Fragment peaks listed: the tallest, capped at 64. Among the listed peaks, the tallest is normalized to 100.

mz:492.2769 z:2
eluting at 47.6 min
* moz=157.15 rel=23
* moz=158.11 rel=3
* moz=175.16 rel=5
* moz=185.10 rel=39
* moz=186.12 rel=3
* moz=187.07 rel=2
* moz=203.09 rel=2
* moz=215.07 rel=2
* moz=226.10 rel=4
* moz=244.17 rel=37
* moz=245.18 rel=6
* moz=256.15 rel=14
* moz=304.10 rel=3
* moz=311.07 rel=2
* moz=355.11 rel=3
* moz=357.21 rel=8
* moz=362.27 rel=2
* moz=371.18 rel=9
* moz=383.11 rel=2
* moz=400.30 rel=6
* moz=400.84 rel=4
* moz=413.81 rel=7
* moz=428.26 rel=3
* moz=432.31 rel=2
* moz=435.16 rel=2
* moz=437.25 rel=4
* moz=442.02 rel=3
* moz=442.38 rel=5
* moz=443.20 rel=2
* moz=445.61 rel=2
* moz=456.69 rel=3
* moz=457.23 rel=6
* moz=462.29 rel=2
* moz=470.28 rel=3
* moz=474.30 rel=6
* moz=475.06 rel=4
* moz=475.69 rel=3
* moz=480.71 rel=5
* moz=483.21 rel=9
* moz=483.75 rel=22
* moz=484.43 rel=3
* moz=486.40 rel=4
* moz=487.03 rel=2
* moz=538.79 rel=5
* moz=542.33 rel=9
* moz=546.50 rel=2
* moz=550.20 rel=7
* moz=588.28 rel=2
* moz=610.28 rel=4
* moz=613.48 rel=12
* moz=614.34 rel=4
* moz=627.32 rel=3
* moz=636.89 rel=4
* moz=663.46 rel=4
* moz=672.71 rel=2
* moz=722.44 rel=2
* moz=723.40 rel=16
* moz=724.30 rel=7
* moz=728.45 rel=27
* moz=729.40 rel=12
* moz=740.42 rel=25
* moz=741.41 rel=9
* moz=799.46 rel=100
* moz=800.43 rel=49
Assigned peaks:
| m/z | ion |
|---|---|
| 244.17 | y2 |
| 357.21 | y3 |
| 428.26 | y4 |
| 542.33 | y5 |
| 613.48 | y6 |
| 728.45 | y7 |
| 799.46 | y8 |
| 185.10 | b2 |
| 256.15 | b3 |
| 371.18 | b4 |
| 442.38 | b5 |
| 627.32 | b7 |
| 740.42 | b8 |
| 610.28 | b7-NH3 |
| 722.44 | b8-H2O |
| 723.40 | b8-NH3 |
| 157.15 | a2 |
| 483.21 | prec-H2O++ |
| 614.34 | y6 isotope |
| 724.30 | b8-NH3 isotope |
| 729.40 | y7 isotope |
| 741.41 | b8 isotope |
| 800.43 | y8 isotope |
Candidates:
  ALADANALPK, confident
Modified residues: none
Calculated monoisotopic mass: 982.5447 Da
Intensity explained: 73%
Source protein: Sperm-associated antigen 6 (AB1Y20_022743, A0AB34JKE8)
Residues: 371-380
Precursor neutral mass: 982.539 Da

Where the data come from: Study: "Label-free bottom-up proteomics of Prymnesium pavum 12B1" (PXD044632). The sample was sourced from Prymnesium parvum. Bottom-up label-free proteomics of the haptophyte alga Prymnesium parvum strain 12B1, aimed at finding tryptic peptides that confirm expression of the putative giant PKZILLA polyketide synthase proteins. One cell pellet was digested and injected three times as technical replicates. The sample: strain: 12B1; material: lyophilized cell pellet; extract: tryptic peptides (urea/SDS lysate). Proteins were cut into peptides with trypsin. Measured on Orbitrap Fusion (CID). MS2 resolution: low (0.5 m/z tolerance).